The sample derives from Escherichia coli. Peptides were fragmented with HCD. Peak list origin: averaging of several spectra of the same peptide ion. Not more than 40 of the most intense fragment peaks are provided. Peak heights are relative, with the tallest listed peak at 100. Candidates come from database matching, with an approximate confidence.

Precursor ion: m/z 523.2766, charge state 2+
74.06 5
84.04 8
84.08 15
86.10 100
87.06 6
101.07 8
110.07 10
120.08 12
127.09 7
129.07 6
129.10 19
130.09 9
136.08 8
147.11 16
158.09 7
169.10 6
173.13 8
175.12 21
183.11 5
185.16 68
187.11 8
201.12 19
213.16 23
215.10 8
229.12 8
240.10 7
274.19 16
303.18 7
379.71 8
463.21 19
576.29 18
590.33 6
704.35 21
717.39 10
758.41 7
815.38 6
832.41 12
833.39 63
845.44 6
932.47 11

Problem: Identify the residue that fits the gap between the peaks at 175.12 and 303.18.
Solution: The peaks are 128.06 apart, matching glutamine (Q) with residue mass 128.06.

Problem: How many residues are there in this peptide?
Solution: Residues: 8.

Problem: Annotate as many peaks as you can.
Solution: 175.12 = y1, 303.18 = y2, 463.21 = y3, 576.29 = y4, 704.35 = y5, 833.39 = y6, 932.47 = y7, 213.16 = b2, 158.09 = y1-NH3, 815.38 = y6-H2O, 185.16 = a2, 201.12 = int. VE-CO, 229.12 = int. VE, 84.04 = E-H2O immonium, 86.10 = L/I immonium, 101.07 = Q immonium

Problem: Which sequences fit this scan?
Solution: LVEQLC(cam)QR (very strong, 99%)